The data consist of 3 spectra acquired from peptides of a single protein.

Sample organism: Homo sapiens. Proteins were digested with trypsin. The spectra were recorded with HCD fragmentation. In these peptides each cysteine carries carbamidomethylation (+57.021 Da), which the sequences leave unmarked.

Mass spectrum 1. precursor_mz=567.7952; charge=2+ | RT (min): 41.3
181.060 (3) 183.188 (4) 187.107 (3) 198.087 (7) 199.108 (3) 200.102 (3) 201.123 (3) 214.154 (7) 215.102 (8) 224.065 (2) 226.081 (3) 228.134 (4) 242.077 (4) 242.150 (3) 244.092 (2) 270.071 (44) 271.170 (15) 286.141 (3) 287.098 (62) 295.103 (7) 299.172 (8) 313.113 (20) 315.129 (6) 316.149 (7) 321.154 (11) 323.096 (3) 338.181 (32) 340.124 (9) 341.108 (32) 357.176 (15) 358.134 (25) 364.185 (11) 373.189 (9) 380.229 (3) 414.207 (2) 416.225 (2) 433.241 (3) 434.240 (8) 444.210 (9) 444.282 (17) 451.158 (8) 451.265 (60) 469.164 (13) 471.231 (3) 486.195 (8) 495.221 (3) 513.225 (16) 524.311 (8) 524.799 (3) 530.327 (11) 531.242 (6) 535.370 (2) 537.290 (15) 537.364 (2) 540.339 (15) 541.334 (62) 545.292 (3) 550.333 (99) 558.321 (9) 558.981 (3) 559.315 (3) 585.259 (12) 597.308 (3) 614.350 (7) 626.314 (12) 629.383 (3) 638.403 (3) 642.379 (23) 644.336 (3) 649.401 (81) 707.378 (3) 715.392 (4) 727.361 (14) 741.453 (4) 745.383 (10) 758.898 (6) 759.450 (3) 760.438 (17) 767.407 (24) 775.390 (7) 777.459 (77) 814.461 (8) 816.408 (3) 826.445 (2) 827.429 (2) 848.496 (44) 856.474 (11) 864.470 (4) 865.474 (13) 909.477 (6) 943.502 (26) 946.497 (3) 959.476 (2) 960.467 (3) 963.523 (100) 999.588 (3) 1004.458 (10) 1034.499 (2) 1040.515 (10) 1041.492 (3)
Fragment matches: 338.181 is y2, 451.265 is y3, 550.333 is y4, 649.401 is y5, 777.459 is y6, 848.496 is y7, 963.523 is y8, 287.098 is b2, 358.134 is b3, 486.195 is b4, 585.259 is b5, 960.467 is b8, 321.154 is y2-NH3, 434.240 is y3-NH3, 760.438 is y6-NH3, 946.497 is y8-NH3, 270.071 is b2-NH3, 340.124 is b3-H2O, 341.108 is b3-NH3, 469.164 is b4-NH3, 200.102 is int. AQ, 228.134 is int. QV, 299.172 is int. AQV, 315.129 is int. DAQ
Suggested sequence: [Carbamyl]-QDAQVVLYR, probability 99%

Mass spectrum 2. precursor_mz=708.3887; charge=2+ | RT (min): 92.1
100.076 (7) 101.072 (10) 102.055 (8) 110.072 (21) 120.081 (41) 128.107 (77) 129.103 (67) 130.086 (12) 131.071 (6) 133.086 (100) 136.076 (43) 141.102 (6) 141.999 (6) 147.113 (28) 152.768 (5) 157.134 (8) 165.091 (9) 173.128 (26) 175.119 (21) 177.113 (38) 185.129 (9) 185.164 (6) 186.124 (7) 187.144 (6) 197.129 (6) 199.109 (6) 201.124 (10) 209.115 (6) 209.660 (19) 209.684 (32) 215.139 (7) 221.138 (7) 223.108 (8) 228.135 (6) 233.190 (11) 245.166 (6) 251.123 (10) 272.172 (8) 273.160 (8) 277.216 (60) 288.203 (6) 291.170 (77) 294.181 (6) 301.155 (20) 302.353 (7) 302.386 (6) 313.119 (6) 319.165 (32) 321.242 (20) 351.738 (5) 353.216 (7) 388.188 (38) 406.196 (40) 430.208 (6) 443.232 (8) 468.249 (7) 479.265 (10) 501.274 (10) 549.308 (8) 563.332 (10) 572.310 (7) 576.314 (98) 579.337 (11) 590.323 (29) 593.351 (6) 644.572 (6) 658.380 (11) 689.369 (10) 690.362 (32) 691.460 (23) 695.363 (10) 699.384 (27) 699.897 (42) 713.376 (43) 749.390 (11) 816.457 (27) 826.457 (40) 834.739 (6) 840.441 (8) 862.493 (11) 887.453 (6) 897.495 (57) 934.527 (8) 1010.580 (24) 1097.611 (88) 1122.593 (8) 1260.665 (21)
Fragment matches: 147.113 is y1, 294.181 is y2, 479.265 is y4, 576.314 is y5, 713.376 is y6, 826.457 is y7, 897.495 is y8, 1010.580 is y9, 1097.611 is y10, 549.308 is y10²⁺, 1260.665 is y11, 319.165 is b2, 406.196 is b3, 590.323 is b5, 1122.593 is b10, 129.103 is y1-H2O, 130.086 is y1-NH3, 301.155 is b2-H2O, 388.188 is b3-H2O, 501.274 is b4-H2O, 572.310 is b5-H2O, 128.107 is a1, 291.170 is a2, 699.384 is prec-H2O²⁺, 157.134 is int. LA-CO, 173.128 is int. SL-CO, 185.129 is int. LA, 201.124 is int. SL, 430.208 is int. PNAF, 110.072 is imm(H), 120.081 is imm(F), 136.076 is imm(Y)
Suggested sequence: [Acetyl]-LYSLALHPNAFK, probability 99%

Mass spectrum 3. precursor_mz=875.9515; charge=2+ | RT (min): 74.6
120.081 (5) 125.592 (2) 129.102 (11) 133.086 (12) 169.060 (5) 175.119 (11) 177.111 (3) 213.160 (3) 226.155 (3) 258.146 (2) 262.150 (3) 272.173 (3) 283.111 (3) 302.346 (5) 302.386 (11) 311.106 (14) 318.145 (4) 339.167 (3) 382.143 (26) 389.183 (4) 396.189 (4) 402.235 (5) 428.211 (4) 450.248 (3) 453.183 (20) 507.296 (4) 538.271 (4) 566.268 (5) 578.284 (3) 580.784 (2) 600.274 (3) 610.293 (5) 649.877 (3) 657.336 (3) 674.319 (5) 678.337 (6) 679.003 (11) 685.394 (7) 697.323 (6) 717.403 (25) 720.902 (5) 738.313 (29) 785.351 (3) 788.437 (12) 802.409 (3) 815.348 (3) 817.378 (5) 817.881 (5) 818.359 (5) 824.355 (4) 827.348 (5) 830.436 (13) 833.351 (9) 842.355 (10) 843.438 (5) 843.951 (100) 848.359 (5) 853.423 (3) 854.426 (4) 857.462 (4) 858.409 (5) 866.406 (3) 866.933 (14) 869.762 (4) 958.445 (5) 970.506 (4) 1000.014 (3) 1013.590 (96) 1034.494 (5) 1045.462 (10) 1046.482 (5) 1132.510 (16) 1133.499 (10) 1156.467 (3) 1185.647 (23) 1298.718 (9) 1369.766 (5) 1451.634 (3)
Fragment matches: 175.119 is y1, 450.248 is y4, 717.403 is y7, 788.437 is y8, 1013.590 is y10, 507.296 is y10²⁺, 1185.647 is y12, 1298.718 is y13, 1369.766 is y14, 685.394 is y14²⁺, 720.902 is y15²⁺, 311.106 is b2, 382.143 is b3, 453.183 is b4, 566.268 is b5, 738.313 is b7, 1034.494 is b10, 318.145 is b3-CH4SO, 389.183 is b4-CH4SO, 674.319 is b7-CH4SO, 970.506 is b10-CH4SO, 283.111 is a2, 538.271 is a5, 843.951 is prec-CH4SO²⁺, 866.933 is prec-H2O²⁺, 226.155 is int. PK, 120.081 is imm(F)
Suggested sequence: M[Oxidation]YAALGDPKAPGLGAFR, probability 99%

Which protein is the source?
DNA-dependent protein kinase catalytic subunit (PRKDC, P78527).